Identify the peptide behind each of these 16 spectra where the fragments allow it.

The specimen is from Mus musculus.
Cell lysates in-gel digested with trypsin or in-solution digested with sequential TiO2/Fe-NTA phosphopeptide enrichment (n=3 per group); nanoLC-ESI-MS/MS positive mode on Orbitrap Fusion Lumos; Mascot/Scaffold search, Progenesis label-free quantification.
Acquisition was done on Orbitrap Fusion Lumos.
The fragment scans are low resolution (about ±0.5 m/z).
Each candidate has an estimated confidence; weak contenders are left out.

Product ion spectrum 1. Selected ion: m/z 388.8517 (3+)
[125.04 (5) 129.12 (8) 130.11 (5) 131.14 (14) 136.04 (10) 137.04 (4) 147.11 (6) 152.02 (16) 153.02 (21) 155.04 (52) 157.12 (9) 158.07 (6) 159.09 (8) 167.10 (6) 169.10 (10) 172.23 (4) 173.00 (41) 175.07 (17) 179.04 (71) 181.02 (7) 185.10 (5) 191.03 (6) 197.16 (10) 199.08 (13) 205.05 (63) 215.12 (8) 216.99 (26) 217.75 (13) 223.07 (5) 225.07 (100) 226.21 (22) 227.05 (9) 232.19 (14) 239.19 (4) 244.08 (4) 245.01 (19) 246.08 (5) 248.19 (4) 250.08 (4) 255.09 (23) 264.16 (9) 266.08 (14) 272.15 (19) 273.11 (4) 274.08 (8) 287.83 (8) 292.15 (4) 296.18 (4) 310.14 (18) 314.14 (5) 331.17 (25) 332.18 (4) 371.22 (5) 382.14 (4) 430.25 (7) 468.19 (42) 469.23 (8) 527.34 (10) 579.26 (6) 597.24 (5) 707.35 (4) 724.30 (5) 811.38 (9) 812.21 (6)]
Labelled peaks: nothing assigned
Likeliest peptide: no reliable match

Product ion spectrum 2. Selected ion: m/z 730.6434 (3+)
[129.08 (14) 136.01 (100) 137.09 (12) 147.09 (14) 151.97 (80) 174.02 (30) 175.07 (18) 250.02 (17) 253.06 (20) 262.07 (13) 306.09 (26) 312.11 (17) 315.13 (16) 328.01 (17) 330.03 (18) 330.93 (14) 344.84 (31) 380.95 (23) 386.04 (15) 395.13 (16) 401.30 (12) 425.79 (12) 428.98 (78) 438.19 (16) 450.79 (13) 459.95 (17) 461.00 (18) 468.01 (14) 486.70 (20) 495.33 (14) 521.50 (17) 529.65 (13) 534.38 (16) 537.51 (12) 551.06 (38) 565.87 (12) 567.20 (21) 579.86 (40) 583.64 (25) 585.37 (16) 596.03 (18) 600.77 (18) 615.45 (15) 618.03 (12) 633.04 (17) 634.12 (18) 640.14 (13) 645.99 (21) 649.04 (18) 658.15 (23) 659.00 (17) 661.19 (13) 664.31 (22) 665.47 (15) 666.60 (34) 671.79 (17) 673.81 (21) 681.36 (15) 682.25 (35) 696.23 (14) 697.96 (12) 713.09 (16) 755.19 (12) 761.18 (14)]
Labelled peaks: 147.09 y(1) +K | 262.07 y(2) +D | 567.20 y(5) +AFS | 664.31 y(6) +P | 253.06 b(2) +HD | 438.19 b(5) +AGG | 551.06 b(6) +I | 344.84 b(7)++ +H | 395.13 b(8)++ +T | 495.33 b(10)++ +EA | 682.25 b(20)+++ | 129.08 y(1)-H2O | 306.09 b(3)-H2O | 666.60 b(14)-H3PO4++ | 697.96 prec-H3PO4+++
Likeliest peptide: HDAGGIHTEASADS(ph)PPAFSDK 50%; alternatively HDAGGIHTEAS(ph)ADSPPAFSDK 35%; alternatively HDAGGIHT(ph)EASADSPPAFSDK 15%
These differ only in where the modification sits.

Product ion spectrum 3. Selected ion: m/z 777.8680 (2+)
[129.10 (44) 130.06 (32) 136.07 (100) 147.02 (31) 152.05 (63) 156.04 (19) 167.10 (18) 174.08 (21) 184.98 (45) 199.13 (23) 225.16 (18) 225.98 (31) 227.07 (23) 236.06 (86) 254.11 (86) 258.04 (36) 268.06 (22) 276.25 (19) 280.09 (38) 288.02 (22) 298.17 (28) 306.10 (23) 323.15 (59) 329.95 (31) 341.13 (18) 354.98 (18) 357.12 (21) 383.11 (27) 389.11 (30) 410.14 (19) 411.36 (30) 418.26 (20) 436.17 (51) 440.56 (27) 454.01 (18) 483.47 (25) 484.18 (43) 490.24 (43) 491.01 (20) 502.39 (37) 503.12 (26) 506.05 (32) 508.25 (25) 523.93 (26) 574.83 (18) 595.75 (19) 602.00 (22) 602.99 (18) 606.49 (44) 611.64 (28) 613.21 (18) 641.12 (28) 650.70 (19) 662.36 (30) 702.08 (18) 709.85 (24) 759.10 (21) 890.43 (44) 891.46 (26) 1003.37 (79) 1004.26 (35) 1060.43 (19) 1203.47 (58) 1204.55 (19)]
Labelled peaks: 147.02 y(1) +K | 276.25 y(2) +E | 389.11 y(3) +L | 490.24 y(4) +T | 662.36 y(6) +GD | 890.43 y(8) +ID | 1003.37 y(9) +L | 502.39 y(9)++ | 1203.47 y(11) +SL | 650.70 y(12)++ +P | 129.10 y(1)-H2O | 254.11 b(3)-H3PO4 | 341.13 b(4)-H3PO4 | 454.01 b(5)-H3PO4 | 891.46 y(8) isotope | 1004.26 y(9) isotope | 1204.55 y(11) isotope
Likeliest peptide: SS(ph)PSLLIDGDTLEK 75%; alternatively S(ph)SPSLLIDGDTLEK 15%
These differ only in where the modification sits.

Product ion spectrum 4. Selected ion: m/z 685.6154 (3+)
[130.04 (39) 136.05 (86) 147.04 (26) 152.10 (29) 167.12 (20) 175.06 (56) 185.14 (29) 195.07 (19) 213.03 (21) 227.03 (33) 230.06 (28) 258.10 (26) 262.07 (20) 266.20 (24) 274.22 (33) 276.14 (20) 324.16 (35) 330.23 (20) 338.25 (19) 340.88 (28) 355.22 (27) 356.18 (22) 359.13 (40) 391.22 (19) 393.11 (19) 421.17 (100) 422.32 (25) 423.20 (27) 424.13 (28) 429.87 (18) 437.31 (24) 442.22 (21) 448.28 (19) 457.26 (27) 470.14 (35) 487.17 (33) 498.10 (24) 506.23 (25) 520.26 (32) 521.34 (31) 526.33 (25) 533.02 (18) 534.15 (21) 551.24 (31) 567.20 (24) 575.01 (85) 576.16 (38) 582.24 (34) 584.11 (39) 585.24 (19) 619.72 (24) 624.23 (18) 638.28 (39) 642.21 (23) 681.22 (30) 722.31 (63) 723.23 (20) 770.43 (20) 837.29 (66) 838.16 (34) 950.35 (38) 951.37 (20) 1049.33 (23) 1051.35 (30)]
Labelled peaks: 147.04 y(1) +K | 276.14 y(2) +E | 391.22 y(3) +D | 506.23 y(4) +D | 230.06 b(2) +ND | 487.17 b(4) +QE | 584.11 b(5) +P | 681.22 b(6) +P | 258.10 y(2)-H2O | 722.31 y(6)-H3PO4 | 837.29 y(7)-H3PO4 | 213.03 b(2)-NH3 | 567.20 b(5)-NH3 | 551.24 b(10)-H2O++ | 330.23 a(3) | 638.28 y(11)-H3PO4++ or y(10)++ | 585.24 b(5) isotope | 723.23 y(6)-H3PO4 isotope | 838.16 y(7)-H3PO4 isotope
Likeliest peptide: NDQEPPPEVLDFS(ph)DDEK selected as M+1 99%

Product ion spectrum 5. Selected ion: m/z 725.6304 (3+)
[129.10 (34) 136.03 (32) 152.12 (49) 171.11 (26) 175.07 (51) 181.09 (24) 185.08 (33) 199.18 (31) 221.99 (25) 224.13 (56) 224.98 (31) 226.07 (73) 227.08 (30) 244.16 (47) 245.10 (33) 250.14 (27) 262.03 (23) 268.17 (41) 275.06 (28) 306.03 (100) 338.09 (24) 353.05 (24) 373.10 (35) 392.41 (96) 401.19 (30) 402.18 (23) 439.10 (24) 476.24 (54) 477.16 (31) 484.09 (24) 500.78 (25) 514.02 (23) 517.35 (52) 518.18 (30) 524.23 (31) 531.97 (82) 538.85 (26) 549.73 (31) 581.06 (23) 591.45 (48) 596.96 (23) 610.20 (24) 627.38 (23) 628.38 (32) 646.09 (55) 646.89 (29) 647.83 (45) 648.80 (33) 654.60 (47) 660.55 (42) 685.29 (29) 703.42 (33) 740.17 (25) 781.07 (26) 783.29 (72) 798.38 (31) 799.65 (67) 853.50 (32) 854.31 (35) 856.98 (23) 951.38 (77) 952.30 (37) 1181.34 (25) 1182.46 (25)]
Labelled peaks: 175.07 y(1) +R | 517.35 y(4) +ENV | 646.09 y(5) +E | 854.31 y(7) +AH | 951.38 y(8) +P | 185.08 b(2) +SP | 685.29 b(7)-H3PO4 | 798.38 b(8)-H3PO4 | 781.07 b(14)-H3PO4++ | 647.83 b(12)-H3PO4++ or y(11)-H3PO4++ | 783.29 y(6) or b(7) | 646.89 y(5) isotope | 952.30 y(8) isotope
Likeliest peptide: SPTNSS(ph)EIFT(ph)PAHEENVR 30%; alternatively S(ph)PTNSSEIFT(ph)PAHEENVR 30%; alternatively SPTNS(ph)SEIFT(ph)PAHEENVR 20%; alternatively SPT(ph)NSSEIFT(ph)PAHEENVR 15%
These differ only in where the modification sits.

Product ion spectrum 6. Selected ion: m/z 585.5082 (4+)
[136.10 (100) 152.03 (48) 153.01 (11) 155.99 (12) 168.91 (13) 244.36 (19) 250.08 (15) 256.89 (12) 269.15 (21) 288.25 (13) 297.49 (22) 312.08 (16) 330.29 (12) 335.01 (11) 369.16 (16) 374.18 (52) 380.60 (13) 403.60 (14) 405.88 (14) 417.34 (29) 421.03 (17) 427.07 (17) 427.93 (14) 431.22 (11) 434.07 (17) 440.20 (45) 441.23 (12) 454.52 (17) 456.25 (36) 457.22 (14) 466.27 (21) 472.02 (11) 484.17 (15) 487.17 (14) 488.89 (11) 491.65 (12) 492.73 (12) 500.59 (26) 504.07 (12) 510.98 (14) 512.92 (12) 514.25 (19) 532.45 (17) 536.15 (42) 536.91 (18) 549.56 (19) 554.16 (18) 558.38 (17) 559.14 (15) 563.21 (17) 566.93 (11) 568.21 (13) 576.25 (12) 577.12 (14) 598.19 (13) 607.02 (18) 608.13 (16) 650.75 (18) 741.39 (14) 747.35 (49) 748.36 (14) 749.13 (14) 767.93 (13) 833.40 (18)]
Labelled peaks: 312.08 y(2) +HR | 456.25 y(4) +SG | 747.35 y(7) +PGH | 374.18 y(7)++ | 558.38 y(11)++ | 607.02 y(12)++ +P | 440.20 b(4) | 269.15 b(5)++ +P | 576.25 y(5)-NH3 | 431.22 b(9)-H3PO4++ | 563.21 b(11)-H3PO4++ | 369.16 y(3) or b(3) | 441.23 b(4) isotope | 457.22 y(4) isotope
Likeliest peptide: RPDAPAAS(ph)LS(ph)PPAAEPGHSGHR selected as M+1 99%

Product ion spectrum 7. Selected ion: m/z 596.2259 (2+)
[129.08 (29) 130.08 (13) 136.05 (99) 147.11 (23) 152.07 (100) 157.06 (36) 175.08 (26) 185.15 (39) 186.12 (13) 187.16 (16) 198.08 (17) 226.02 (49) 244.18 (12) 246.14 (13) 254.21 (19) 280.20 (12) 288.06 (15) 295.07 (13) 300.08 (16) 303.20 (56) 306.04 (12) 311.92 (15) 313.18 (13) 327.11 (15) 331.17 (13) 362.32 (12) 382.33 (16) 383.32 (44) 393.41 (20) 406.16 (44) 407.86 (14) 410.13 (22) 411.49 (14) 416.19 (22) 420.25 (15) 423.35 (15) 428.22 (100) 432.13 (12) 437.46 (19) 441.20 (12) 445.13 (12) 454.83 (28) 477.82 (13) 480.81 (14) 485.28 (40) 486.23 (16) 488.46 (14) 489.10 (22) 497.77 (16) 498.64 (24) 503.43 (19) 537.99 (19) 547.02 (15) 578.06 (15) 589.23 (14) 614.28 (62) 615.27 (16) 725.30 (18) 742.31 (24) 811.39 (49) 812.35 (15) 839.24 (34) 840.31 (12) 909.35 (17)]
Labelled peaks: 175.08 y(1) +R | 246.14 y(2) +A | 303.20 y(3) +G | 416.19 y(4) +I | 185.15 b(2) +SP | 485.28 y(5)-H3PO4 | 614.28 y(6)-H3PO4 | 742.31 y(7)-H3PO4 | 909.35 y(8)-H3PO4 | 254.21 b(3)-H3PO4 | 157.06 a(2) | 486.23 y(5)-H3PO4 isotope | 615.27 y(6)-H3PO4 isotope
Likeliest peptide: SPS(ph)QES(ph)IGAR 90%; alternatively S(ph)PSQES(ph)IGAR 5%
These differ only in where the modification sits.

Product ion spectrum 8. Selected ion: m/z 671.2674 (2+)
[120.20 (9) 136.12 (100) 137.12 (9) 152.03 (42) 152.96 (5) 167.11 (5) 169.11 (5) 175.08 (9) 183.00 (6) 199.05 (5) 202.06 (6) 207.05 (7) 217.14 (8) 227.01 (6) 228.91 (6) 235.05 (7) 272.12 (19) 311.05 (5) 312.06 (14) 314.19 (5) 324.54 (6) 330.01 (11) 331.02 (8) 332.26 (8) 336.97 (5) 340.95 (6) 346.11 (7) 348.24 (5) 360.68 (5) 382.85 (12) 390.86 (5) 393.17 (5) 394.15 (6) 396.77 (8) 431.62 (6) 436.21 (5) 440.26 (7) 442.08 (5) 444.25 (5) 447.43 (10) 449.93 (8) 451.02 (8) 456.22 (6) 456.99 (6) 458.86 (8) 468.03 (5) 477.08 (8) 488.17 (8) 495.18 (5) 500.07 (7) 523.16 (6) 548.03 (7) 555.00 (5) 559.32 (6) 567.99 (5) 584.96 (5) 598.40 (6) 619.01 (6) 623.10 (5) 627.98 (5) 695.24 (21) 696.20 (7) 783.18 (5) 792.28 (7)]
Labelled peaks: 175.08 y(1) +R | 272.12 y(2) +P | 235.05 b(2) +FS | 440.26 y(4)-H3PO4 | 598.40 y(6)-H3PO4 | 695.24 y(7)-H3PO4 | 217.14 b(2)-H2O | 451.02 b(4)-H3PO4 | 207.05 a(2)
Likeliest peptide: FSFS(ph)PSAVS(ph)PR 95%

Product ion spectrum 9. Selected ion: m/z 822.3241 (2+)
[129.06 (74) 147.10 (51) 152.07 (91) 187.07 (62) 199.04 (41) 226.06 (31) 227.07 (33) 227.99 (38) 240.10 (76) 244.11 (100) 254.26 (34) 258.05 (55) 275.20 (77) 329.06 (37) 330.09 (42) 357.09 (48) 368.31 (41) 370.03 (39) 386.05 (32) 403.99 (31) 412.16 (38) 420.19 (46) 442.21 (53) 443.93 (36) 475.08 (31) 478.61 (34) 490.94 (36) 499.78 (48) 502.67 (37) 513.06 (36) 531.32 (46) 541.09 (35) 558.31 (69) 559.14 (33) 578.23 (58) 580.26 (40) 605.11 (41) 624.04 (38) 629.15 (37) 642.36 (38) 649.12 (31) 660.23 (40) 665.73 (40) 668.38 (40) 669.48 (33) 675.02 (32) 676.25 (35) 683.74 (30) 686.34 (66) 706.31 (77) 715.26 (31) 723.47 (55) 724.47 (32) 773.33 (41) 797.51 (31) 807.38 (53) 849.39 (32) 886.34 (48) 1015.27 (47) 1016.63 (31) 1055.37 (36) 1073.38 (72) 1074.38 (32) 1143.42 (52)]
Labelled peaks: 147.10 y(1) +K | 275.20 y(3) +GA | 475.08 y(5) +AE | 531.32 b(6) | 660.23 b(7) +E | 558.31 y(6)-H3PO4 | 442.21 b(5)-H2O | 773.33 prec-H3PO4++ | 559.14 y(6)-H3PO4 isotope
Likeliest peptide: ESGEGAEAEGAT(ph)AEGAK 99%

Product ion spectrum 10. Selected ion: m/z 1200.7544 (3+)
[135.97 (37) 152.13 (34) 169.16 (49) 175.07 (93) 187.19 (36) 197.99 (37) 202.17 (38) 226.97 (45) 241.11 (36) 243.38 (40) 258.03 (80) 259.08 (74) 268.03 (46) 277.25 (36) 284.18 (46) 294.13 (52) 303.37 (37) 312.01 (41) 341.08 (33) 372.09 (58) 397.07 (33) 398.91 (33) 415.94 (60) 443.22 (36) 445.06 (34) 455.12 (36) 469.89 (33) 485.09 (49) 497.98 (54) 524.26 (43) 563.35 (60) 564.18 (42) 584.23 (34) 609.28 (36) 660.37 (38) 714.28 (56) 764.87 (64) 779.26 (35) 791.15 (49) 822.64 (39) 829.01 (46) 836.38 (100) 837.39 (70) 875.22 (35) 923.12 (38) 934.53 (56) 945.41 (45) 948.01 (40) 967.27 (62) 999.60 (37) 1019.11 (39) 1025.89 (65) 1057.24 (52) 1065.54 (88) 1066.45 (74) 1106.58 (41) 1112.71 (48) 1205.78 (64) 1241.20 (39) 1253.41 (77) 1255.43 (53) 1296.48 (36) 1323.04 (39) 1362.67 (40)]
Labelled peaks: nothing assigned
Likeliest peptide: no reliable match

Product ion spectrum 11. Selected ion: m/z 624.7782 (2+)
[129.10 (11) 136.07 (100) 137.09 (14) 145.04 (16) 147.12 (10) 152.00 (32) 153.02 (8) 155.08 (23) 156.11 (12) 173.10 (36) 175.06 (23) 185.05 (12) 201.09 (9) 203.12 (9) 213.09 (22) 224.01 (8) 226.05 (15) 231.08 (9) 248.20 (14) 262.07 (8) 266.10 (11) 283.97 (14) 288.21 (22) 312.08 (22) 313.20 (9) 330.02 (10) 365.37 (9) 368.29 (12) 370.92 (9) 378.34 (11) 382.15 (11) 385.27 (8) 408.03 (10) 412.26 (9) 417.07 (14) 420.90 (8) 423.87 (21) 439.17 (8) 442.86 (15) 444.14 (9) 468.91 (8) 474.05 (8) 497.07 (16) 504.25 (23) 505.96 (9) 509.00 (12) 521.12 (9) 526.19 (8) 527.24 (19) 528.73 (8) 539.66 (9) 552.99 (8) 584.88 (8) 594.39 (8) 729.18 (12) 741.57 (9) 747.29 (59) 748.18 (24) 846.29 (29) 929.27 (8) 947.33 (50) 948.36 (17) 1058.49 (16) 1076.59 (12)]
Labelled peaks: 175.06 y(1) +R | 288.21 y(2) +I | 417.07 y(3) +E | 504.25 y(4) +S | 747.29 y(5) +Y(ph) | 846.29 y(6) +V | 423.87 y(6)++ | 947.33 y(7) +T | 474.05 y(7)++ | 173.10 b(2) +AT | 155.08 b(2)-H2O | 145.04 a(2) | 748.18 y(5) isotope | 948.36 y(7) isotope
Likeliest peptide: ATETVY(ph)SEIR 98%

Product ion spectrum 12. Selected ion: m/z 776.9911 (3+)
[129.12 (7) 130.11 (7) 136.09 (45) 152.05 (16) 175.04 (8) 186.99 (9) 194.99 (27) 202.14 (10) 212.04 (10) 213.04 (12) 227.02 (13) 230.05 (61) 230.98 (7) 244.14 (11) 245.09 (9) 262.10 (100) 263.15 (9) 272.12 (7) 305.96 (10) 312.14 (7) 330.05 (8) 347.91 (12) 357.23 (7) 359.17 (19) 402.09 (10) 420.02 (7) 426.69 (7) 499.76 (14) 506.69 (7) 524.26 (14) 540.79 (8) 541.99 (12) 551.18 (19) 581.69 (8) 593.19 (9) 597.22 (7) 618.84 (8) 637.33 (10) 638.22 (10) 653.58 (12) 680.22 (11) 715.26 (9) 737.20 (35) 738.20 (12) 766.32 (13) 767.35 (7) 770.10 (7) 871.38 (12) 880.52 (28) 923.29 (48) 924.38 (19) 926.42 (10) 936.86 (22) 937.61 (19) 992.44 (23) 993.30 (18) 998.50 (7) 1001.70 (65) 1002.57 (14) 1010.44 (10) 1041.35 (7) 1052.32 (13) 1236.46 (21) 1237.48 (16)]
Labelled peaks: 175.04 y(1) +R | 262.10 y(2) +S | 551.18 y(5) +SSD | 680.22 y(6) +E | 737.20 y(7) +G | 923.29 y(9) +GE | 1052.32 y(10) +E | 1236.46 y(12) +PS | 618.84 y(12)++ | 230.05 b(2) +TQ | 359.17 b(3) +E | 715.26 b(6) +ISR | 926.42 b(8) +PN | 244.14 y(2)-H2O | 880.52 y(17)-H3PO4++ | 936.86 y(18)-H3PO4++ | 1001.70 y(19)-H3PO4++ | 1041.35 y(19)-H2O++ | 212.04 b(2)-H2O | 213.04 b(2)-NH3 | 202.14 a(2) | 738.20 y(7) isotope | 924.38 y(9) isotope | 1237.48 y(12) isotope
Likeliest peptide: TQEISRPNS(ph)PSEGEGESSDSR 98%

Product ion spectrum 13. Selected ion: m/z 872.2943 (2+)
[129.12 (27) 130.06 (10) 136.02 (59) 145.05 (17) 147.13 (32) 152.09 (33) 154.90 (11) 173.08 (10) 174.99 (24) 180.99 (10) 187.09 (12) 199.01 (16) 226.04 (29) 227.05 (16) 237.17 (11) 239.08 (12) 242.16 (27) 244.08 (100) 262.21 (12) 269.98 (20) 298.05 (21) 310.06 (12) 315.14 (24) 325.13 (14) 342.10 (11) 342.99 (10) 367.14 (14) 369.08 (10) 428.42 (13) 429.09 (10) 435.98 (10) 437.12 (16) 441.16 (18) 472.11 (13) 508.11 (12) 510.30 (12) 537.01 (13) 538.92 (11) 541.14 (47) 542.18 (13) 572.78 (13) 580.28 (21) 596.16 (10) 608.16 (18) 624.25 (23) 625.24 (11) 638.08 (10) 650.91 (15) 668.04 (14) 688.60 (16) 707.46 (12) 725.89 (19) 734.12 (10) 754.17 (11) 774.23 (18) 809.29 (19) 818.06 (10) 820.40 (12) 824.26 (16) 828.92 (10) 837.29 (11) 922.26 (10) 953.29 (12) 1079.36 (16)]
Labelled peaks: 147.13 y(1) +K | 244.08 y(2) +P | 315.14 y(3) +A | 541.14 y(5) +PE | 922.26 y(8) +AET(ph) | 173.08 b(2) +TA | 129.12 y(1)-H2O | 226.04 y(2)-H2O | 624.25 y(6)-H3PO4 | 824.26 y(8)-H3PO4 | 953.29 y(9)-H3PO4 | 154.90 b(2)-H2O | 242.16 b(3)-H3PO4 | 508.11 b(5)-H2O | 145.05 a(2) | 441.16 a(4) | 542.18 y(5) isotope | 625.24 y(6)-H3PO4 isotope
Likeliest peptide: TAS(ph)EGS(ph)EAET(ph)PEAPK 90%; alternatively T(ph)ASEGS(ph)EAET(ph)PEAPK 5%
These differ only in where the modification sits.

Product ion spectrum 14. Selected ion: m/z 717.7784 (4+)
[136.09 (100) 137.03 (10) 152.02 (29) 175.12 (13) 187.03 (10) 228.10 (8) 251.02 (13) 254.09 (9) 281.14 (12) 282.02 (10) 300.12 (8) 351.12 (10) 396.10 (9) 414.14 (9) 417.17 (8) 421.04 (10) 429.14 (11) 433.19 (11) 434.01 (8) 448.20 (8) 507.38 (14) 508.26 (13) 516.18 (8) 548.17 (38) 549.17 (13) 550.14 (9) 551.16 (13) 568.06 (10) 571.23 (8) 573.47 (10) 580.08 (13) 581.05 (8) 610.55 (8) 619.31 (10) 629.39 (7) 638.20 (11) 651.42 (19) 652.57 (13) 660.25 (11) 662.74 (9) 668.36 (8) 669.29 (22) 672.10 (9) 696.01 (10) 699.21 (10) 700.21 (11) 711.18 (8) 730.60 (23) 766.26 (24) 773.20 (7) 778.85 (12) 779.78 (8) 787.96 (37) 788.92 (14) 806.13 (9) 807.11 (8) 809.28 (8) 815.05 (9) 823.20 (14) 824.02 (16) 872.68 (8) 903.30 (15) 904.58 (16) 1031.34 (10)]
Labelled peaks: 175.12 y(1) +R | 417.17 y(3) +LE | 580.08 y(4) +Y | 651.42 y(5) +A | 766.26 y(6) +D | 903.30 y(7) +H | 1031.34 y(8) +Q | 516.18 y(8)++ | 638.20 y(10)++ +ED | 872.68 y(14)++ | 187.03 b(2) +EG | 300.12 b(3) +I | 414.14 b(4) +N | 568.06 b(6) +PG | 396.10 b(4)-H2O | 551.16 b(6)-NH3 | 787.96 y(13)-H3PO4++ or b(14)-H2O++ | 136.09 imm. Y
Likeliest peptide: EGINPGYDDYADS(ph)DEDQHDAYLER selected as M+1 98%

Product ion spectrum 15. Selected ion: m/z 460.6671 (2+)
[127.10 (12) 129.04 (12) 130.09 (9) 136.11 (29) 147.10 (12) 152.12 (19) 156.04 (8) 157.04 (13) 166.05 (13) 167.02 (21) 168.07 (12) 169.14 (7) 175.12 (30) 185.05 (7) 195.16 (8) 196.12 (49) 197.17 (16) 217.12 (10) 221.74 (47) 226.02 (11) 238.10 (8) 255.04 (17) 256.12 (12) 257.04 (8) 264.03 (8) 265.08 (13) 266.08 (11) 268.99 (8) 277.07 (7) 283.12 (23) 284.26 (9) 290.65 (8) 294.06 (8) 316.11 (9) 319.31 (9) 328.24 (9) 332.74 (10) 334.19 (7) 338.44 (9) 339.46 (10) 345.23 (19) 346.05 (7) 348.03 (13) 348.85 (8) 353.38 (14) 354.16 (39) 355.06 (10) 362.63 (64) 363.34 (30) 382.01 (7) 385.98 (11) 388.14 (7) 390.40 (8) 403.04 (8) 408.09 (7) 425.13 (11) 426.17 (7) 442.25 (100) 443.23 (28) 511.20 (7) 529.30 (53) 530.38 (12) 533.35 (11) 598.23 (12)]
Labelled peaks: 175.12 y(1) +R | 345.23 y(3) +GL | 442.25 y(4) +P | 221.74 y(4)++ | 529.30 y(5) +S | 157.04 y(1)-H2O | 511.20 y(5)-H2O | 598.23 y(6)-H3PO4 | 127.10 b(2)-H3PO4 | 294.06 b(3)-H3PO4 | 328.24 y(3)-NH3 or y(7)-H3PO4++ | 443.23 y(4) isotope | 530.38 y(5) isotope
Likeliest peptide: S(ph)GS(ph)SPGLR 75%; alternatively S(ph)GSS(ph)PGLR 20%
These differ only in where the modification sits.

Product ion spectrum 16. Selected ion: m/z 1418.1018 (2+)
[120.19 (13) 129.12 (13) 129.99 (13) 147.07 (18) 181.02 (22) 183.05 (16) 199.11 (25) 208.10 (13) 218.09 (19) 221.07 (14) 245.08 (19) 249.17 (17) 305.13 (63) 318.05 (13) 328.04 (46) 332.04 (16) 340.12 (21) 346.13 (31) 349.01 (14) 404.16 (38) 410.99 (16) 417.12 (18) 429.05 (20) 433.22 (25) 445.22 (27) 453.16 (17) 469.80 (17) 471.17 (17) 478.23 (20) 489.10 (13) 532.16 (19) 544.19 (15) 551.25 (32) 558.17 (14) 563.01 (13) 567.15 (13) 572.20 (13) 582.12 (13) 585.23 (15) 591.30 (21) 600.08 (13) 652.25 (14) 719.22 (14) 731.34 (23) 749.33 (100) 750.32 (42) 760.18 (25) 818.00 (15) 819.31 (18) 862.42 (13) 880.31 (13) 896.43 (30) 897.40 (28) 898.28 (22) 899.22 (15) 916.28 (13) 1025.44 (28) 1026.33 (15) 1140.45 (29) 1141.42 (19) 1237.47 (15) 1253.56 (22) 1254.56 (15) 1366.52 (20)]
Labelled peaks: 147.07 y(1) +K | 218.09 y(2) +A | 305.13 y(3) +S | 404.16 y(4) +V | 551.25 y(5) +F | 652.25 y(6) +T | 749.33 y(7) +P | 896.43 y(8) +F | 1025.44 y(9) +E | 1140.45 y(10) +D | 1253.56 y(11) +I | 1366.52 y(12) +I | 346.13 b(3) +ESE | 129.12 y(1)-H2O | 129.99 y(1)-NH3 | 731.34 y(7)-H2O | 328.04 b(3)-H2O | 429.05 b(4)-H2O | 318.05 a(3) | 750.32 y(7) isotope | 1026.33 y(9) isotope | 1141.42 y(10) isotope | 1254.56 y(11) isotope
Likeliest peptide: ESETFSDS(ph)S(ph)PIEIIDEFPTFVSAK 35%; alternatively ESETFS(ph)DSS(ph)PIEIIDEFPTFVSAK 20%; alternatively ESET(ph)FSDSS(ph)PIEIIDEFPTFVSAK 15%; alternatively ESETFS(ph)DS(ph)SPIEIIDEFPTFVSAK 5%; alternatively anything else 25%
These differ only in where the modification sits.